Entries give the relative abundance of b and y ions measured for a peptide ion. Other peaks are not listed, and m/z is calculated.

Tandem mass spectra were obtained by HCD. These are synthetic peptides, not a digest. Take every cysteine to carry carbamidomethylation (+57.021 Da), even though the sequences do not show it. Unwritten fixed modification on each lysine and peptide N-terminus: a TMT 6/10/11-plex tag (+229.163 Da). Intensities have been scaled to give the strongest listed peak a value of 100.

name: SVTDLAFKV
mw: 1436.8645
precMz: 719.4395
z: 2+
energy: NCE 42
mz: [317.202, 416.271, 475.344, 517.318, 622.413, 632.345, 660.900, 693.450, 745.429, 806.534, 816.466, 921.561, 963.535, 1022.608, 1121.677]
rel_int: [46, 21, 24, 11, 23, 100, 5, 17, 33, 18, 36, 6, 12, 8, 3]
label: ["b1", "b2", "y2", "b3", "y3", "b4", "b8 2+", "y4", "b5", "y5", "b6", "y6", "b7", "y7", "y8"]

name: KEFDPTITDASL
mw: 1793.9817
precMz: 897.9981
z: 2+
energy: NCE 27
mz: [219.134, 290.171, 506.246, 587.428, 588.837, 645.379, 695.903, 716.471, 753.416, 788.935, 817.430, 832.451, 863.539, 978.566, 1176.667, 1289.751, 1390.798, 1505.825]
rel_int: [4, 2, 6, 2, 10, 35, 19, 2, 100, 98, 23, 69, 3, 33, 3, 7, 1, 1]
label: ["y2", "y3", "y5", "b1", "b6 2+", "b7 2+", "b8 2+", "b2", "b9 2+", "b10 2+", "y8", "b11 2+", "b3", "b4", "b6", "b7", "b8", "b9"]

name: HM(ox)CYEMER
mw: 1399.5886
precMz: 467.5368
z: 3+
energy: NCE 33
mz: [175.119, 184.118, 257.636, 304.162, 337.651, 364.158, 367.229, 419.183, 435.202, 444.173, 483.704, 514.265, 517.691, 549.224, 564.245, 674.295, 727.308, 887.339]
rel_int: [31, 20, 21, 13, 36, 3, 100, 8, 54, 5, 14, 14, 4, 2, 84, 10, 57, 25]
label: ["y1", "b1 2+", "b2 2+", "y2", "b3 2+", "y5 2+", "b1", "b4 2+", "y3", "y6 2+", "b5 2+", "b2", "y7 2+", "b6 2+", "y4", "b3", "y5", "y6"]

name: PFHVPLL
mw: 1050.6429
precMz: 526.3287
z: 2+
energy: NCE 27
mz: [245.186, 342.239, 355.713, 404.239, 441.307, 460.781, 474.291, 611.350, 710.419]
rel_int: [7, 96, 25, 14, 4, 32, 4, 35, 100]
label: ["y2", "y3", "b4 2+", "b5 2+", "y4", "b6 2+", "b2", "b3", "b4"]

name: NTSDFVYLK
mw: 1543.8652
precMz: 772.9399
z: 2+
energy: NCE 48
mz: [344.213, 376.276, 445.261, 489.360, 532.293, 647.320, 652.423, 751.492, 794.388, 893.457, 898.560, 1056.520]
rel_int: [40, 36, 14, 17, 8, 100, 13, 3, 26, 10, 2, 2]
label: ["b1", "y1", "b2", "y2", "b3", "b4", "y3", "y4", "b5", "b6", "y5", "b7"]

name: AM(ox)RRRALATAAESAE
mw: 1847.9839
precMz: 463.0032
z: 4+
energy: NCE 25
mz: [148.060, 219.098, 306.130, 448.601, 472.280, 494.295, 515.294, 544.305, 567.984, 707.917, 772.438, 815.954]
rel_int: [100, 26, 4, 13, 36, 9, 87, 53, 100, 2, 6, 2]
label: ["y1", "y2", "y3", "b10 3+", "b11 3+", "b6 2+", "b12 3+", "b13 3+", "b14 3+", "b11 2+", "b12 2+", "b13 2+"]

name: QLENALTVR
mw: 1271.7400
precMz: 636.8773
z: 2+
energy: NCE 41
mz: [175.119, 274.187, 358.229, 375.235, 471.313, 488.319, 559.356, 600.355, 673.399, 714.398, 785.435, 802.442, 898.520, 915.526, 999.567]
rel_int: [100, 16, 65, 10, 38, 7, 11, 47, 31, 93, 87, 17, 25, 29, 9]
label: ["y1", "y2", "b1", "y3", "b2", "y4", "y5", "b3", "y6", "b4", "b5", "y7", "b6", "y8", "b7"]

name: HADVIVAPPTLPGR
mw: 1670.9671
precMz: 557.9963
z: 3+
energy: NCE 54
mz: [175.119, 184.118, 219.637, 277.150, 320.692, 326.684, 329.193, 367.229, 438.266, 442.277, 543.325, 553.293, 640.378, 652.362, 737.430, 765.446, 808.468]
rel_int: [10, 4, 2, 29, 1, 2, 17, 23, 10, 6, 9, 100, 12, 26, 7, 5, 2]
label: ["y1", "b1 2+", "b2 2+", "b3 2+", "y6 2+", "b4 2+", "y3", "b1", "b2", "y4", "y5", "b3", "y6", "b4", "y7", "b5", "y8"]

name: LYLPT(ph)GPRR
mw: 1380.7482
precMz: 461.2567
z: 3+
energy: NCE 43
mz: [175.119, 214.640, 243.151, 343.254, 428.273, 485.294, 506.318, 604.326, 619.402]
rel_int: [41, 3, 10, 93, 3, 6, 100, 3, 21]
label: ["y1", "y3 2+", "y4 2+", "b1", "y3", "y4", "b2", "b8 2+", "b3"]

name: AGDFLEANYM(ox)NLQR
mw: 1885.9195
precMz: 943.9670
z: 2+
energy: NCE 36
mz: [175.119, 301.207, 303.178, 358.229, 416.262, 473.256, 530.305, 620.324, 733.408, 862.451, 933.488, 1025.483, 1047.531, 1210.594, 1414.678]
rel_int: [29, 22, 6, 7, 7, 100, 9, 31, 29, 42, 24, 4, 32, 13, 3]
label: ["y1", "b1", "y2", "b2", "y3", "b3", "y4", "b4", "b5", "b6", "b7", "y8", "b8", "b9", "y11"]

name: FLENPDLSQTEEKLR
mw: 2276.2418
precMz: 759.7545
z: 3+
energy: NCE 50
mz: [175.119, 288.203, 323.234, 377.239, 387.755, 490.323, 610.346, 619.365, 645.461, 733.408, 774.503, 830.461, 903.546, 945.488, 1004.594, 1132.652, 1219.684, 1332.768]
rel_int: [42, 7, 2, 100, 2, 50, 1, 56, 5, 37, 4, 2, 2, 9, 2, 1, 2, 2]
label: ["y1", "y2", "y3 2+", "b1", "y4 2+", "b2", "y8 2+", "b3", "y3", "b4", "y4", "b5", "y5", "b6", "y6", "y7", "y8", "y9"]

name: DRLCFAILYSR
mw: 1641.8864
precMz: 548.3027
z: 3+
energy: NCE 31
mz: [175.119, 251.153, 262.151, 307.695, 326.195, 345.197, 387.710, 425.214, 461.244, 496.763, 538.298, 553.305, 609.847, 614.382, 649.856, 651.382, 691.379, 722.420, 734.895, 869.488, 992.518, 1029.519, 1105.603, 1142.603, 1218.687]
rel_int: [75, 24, 8, 6, 3, 14, 10, 34, 12, 36, 78, 66, 100, 6, 19, 53, 39, 43, 32, 21, 11, 9, 8, 8, 8]
label: ["y1", "b2 2+", "y2", "b3 2+", "y5 2+", "b1", "b4 2+", "y3", "b5 2+", "b6 2+", "y4", "b7 2+", "b8 2+", "b3", "y10 2+", "y5", "b9 2+", "y6", "b10 2+", "y7", "b6", "y8", "b7", "y9", "b8"]

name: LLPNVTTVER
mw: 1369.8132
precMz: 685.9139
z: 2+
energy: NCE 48
mz: [175.119, 304.162, 343.254, 403.230, 456.338, 504.278, 553.391, 605.325, 667.434, 704.394, 766.502, 818.437, 867.550, 915.489, 1028.573]
rel_int: [67, 8, 100, 6, 54, 5, 1, 4, 24, 2, 3, 2, 1, 9, 3]
label: ["y1", "y2", "b1", "y3", "b2", "y4", "b3", "y5", "b4", "y6", "b5", "y7", "b6", "y8", "y9"]

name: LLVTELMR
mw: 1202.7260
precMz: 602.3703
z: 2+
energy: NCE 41
mz: [175.119, 306.159, 343.254, 419.243, 456.338, 548.286, 555.407, 649.334, 656.454, 748.402, 785.497, 861.486, 898.581]
rel_int: [100, 6, 51, 21, 43, 5, 28, 9, 19, 12, 55, 28, 13]
label: ["y1", "y2", "b1", "y3", "b2", "y4", "b3", "y5", "b4", "y6", "b5", "y7", "b6"]